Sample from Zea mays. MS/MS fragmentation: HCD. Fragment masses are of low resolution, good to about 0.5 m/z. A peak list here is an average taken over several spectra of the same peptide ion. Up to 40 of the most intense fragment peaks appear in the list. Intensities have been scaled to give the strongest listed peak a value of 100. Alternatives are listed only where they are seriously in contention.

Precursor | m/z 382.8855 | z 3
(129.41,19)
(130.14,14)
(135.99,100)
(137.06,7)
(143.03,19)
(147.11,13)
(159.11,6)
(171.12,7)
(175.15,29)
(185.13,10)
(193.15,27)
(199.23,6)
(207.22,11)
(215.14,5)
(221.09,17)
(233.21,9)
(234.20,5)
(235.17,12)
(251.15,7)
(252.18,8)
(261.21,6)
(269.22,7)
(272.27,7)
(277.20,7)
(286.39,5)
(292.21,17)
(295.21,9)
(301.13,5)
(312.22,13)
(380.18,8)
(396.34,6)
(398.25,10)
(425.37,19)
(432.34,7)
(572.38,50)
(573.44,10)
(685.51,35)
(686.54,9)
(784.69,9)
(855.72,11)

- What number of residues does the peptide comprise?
  Length: 10 residues.

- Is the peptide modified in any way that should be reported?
  Negative.

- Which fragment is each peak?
  175.15 [y1 +R] | 312.22 [y2 +H] | 425.37 [y3 +I] | 572.38 [y4 +F] | 685.51 [y5 +I] | 784.69 [y6 +V] | 855.72 [y7 +A] | 292.21 [b3 +AGY] | 295.21 [y2-17] | 135.99 [Imm-Y] | 573.44 [y4 13C] | 686.54 [y5 13C]

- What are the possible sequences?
  AGYAVIFIHR - 0.99

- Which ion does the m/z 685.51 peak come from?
  The ion at m/z 685.51 is y5, corresponding to the last 5 residues (IFIHR), charge 1+.

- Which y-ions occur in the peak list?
  y1, y2, y3, y4, y5, y6 and y7.